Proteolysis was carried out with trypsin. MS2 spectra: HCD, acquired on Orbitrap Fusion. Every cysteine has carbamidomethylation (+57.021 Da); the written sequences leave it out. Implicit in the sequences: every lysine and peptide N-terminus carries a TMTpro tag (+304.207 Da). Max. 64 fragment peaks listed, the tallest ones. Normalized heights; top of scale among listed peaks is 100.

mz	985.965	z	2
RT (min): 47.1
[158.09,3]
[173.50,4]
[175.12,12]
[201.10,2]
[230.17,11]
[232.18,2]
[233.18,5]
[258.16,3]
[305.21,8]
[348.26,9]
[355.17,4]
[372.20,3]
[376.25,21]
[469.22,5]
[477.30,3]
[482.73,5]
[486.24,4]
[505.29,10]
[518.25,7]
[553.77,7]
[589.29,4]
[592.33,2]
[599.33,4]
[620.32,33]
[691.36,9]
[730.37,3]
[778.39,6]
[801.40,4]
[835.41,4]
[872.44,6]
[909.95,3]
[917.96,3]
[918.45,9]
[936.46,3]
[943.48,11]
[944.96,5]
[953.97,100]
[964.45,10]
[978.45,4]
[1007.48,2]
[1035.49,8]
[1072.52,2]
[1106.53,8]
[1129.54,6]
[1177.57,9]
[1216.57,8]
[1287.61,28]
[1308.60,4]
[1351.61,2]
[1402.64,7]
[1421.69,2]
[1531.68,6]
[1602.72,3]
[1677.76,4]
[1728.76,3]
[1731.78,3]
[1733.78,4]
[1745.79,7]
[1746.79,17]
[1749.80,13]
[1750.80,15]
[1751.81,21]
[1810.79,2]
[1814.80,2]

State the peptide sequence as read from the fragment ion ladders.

Since the precursor at m/z 985.965 has charge 2+, its neutral mass is 1969.915 Da.

Here is the y series, read from the C-terminus and starting from water plus a proton (19.018):
y1 175.12: +156.10 = R
y? 1007.48: +832.36 = a gap (residues unknown)
y? 1351.61: +344.13 = a gap (residues unknown)
From the last y ion to the whole peptide (MH+): 619.31 = tentatively E + W, after taking off the terminal +304.21, order unknown

Here is the b series, read from the N-terminus and starting from a proton (1.007):
b1 376.25: +375.24 = A with the terminal +304.21
b2 505.29: +129.04 = E
b3 620.32: +115.03 = D
b4 691.36: +71.04 = A
b5 778.39: +87.03 = S
b6 835.41: +57.02 = G
b7 964.45: +129.04 = E
b8 1035.49: +71.04 = A
b9 1106.53: +71.04 = A
b10 1177.57: +71.04 = A
b11 1308.60: +131.03 = M
b12 1421.69: +113.09 = L/I

Given the precursor mass, the b ion at 1421.69 and the y ion at 175.12 break bonds that are 375.12 apart: a gap (residues unknown)

These steps get as far as AEDASGEAAAML[gap 375.12]R, leaving the gaps open. Read L as L or I.

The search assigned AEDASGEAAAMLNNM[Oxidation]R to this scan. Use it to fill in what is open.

- NNM[Oxidation]: calculated 375.121, observed 375.12
Its calculated mass is 1969.916 Da, and the precursor gives 1969.915.

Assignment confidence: 98%
Assignments: p-CH4SO^2+ at 953.97; b3 at 620.32; y13-CH4SO at 1287.61; b1 at 376.25; y1 at 175.12; y9-CH4SO at 943.48; b7 at 964.45; b2 at 505.29; b4 at 691.36; a1 at 348.26; b10 at 1177.57; cleaved tag at 305.21; b8 at 1035.49; y12-CH4SO at 1216.57; b9 at 1106.53; y14-CH4SO at 1402.64; y15-CH4SO at 1531.68; b5 at 778.39; y11-CH4SO at 1129.54; y8-CH4SO at 872.44; y7-CH4SO at 801.40; y4-CH4SO at 486.24; b6 at 835.41; b11 at 1308.60; y5-CH4SO at 599.33; y3-CH4SO at 372.20; y2-CH4SO at 258.16; y6-CH4SO at 730.37; a2 at 477.30; a7 at 936.46; y1-NH3 at 158.09; y13 at 1351.61; b12 at 1421.69; y10-CH4SO at 1072.52; y9 at 1007.48; a3 at 592.33